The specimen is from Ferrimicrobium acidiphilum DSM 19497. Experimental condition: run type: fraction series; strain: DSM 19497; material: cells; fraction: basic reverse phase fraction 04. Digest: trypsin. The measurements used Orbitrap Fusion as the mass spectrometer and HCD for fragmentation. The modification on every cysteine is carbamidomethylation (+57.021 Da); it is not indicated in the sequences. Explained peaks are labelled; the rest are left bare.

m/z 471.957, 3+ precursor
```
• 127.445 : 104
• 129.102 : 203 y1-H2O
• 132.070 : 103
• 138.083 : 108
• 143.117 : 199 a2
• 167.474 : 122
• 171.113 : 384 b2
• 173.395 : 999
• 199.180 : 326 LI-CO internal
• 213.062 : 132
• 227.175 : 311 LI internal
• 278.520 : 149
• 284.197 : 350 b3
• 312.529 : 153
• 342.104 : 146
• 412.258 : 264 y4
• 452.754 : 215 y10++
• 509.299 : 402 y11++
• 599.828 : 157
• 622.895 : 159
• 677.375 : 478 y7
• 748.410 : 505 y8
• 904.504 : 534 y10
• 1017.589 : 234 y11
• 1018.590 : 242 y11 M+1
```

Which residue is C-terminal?
Lysine (K)

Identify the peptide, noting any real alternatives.
VALILGVAGAHPAPK
Reliability: firm, 99%